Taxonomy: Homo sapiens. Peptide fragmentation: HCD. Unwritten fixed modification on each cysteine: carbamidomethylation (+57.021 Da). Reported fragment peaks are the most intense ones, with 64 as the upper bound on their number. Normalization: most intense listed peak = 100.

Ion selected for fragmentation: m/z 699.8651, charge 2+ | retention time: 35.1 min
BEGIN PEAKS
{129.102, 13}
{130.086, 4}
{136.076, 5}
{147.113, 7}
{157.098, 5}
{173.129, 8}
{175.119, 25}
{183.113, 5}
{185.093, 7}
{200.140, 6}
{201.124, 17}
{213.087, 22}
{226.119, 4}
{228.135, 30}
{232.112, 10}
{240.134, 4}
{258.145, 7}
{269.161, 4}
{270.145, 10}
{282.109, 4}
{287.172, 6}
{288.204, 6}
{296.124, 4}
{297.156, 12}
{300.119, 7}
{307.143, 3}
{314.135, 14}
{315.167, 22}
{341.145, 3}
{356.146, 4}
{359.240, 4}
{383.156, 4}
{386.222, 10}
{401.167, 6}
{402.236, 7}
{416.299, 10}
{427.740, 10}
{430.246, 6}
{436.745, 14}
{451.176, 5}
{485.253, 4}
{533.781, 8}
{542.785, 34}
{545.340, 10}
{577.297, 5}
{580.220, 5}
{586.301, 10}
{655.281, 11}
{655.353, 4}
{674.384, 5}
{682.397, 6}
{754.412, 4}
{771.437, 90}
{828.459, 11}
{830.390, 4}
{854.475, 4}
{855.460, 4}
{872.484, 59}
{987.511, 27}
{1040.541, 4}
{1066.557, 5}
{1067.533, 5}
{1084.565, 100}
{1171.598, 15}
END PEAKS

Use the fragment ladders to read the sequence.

Precursor at m/z 699.8651 and 2+, hence neutral mass 1397.716 Da.

Reading the y ions from the C-terminus, with water plus a proton (19.018) as the start:
y1 175.119: +156.101 = R
y2 288.204: +113.085 = L/I
y3 416.299: +128.095 = K
y4 545.340: +129.041 = E
y5 674.384: +129.044 = E
y6 771.437: +97.053 = P
y7 872.484: +101.047 = T
y8 987.511: +115.027 = D
y9 1084.565: +97.054 = P
y10 1171.598: +87.033 = S
From the last y ion to the whole peptide (MH+): 227.12 = a gap that could be A + R, or L/I + N, or Q + V

We read the b series from the N-terminus, starting from a proton (1.007):
b 228.135: +227.128 = a gap that could be A + R, or L/I + N, or Q + V
b 315.167: +87.032 = S

That gives [gap 227.128]SPDTPEEKLR; these steps do not settle the rest. Mass does not tell L from I, so L stands for either.

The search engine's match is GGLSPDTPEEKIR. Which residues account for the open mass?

227.128: GGL, 227.127 by calculation
Calculated mass 1397.715 Da; observed 1397.716 Da.

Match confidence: secure
Annotated peaks: y1+ at 175.12; y2+ at 288.20; y3+ at 416.30; y4+ at 545.34; y5+ at 674.38; y6+ at 771.44; y6++ at 386.22; y7+ at 872.48; y7++ at 436.75; y8+ at 987.51; y9+ at 1084.57; y9++ at 542.79; y10+ at 1171.60; y10++ at 586.30; b3+ at 228.14; b4+ at 315.17; y6-NH3+ at 754.41; y7-H2O+ at 854.48; y7-NH3+ at 855.46; y7-H2O++ at 427.74; y8-H2O++ at 485.25; y9-H2O+ at 1066.56; y9-NH3+ at 1067.53; y9-H2O++ at 533.78; y10-H2O++ at 577.30; b4-H2O+ at 297.16; a3+ at 200.14; a4+ at 287.17; SP-CO internal at 157.10; LS-CO internal at 173.13; LS-H2O internal at 183.11; SP internal at 185.09; LS internal at 201.12; PD internal at 213.09; EK-H2O internal at 240.13; EK internal at 258.15; SPD-H2O internal at 282.11; PDT-H2O internal at 296.12; SPD internal at 300.12; PDT internal at 314.14; PEE internal at 356.15; SPDT internal at 401.17